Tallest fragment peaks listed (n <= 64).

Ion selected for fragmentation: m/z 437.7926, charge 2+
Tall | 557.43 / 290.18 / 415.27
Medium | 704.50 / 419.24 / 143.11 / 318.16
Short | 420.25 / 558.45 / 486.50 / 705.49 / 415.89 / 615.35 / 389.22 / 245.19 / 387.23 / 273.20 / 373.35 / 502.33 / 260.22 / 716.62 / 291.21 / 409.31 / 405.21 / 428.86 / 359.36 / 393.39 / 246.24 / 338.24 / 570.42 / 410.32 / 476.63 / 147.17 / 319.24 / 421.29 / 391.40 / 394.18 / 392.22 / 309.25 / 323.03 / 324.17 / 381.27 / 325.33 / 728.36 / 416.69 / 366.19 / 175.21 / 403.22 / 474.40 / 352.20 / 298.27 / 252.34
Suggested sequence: [Carbamidomethyl]-LFALLIK, 0.70; something else, 0.30
Annotated peaks:
260.22 → y2
373.35 → y3
486.50 → y4
557.43 → y5
704.50 → y6
318.16 → b2
389.22 → b3
502.33 → b4
615.35 → b5
143.11 → a1
290.18 → a2
428.86 → p-H2O²⁺
558.45 → y5 13C
705.49 → y6 13C

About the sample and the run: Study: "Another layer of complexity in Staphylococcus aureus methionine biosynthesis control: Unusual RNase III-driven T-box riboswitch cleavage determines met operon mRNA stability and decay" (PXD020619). Material from Staphylococcus aureus subsp. aureus str. Newman was analysed. Sample conditions: strain: Newman; material: cells; medium: chemically defined medium without methionine; treatment: methionine addition after methionine deprivation; dose: 10 mM methionine; time: 240 min after methionine addition; method: Orbitrap Elite, label-free. The sample was digested using trypsin. The technique used to fragment the peptides was CID. MS2 resolution: low (0.5 m/z tolerance).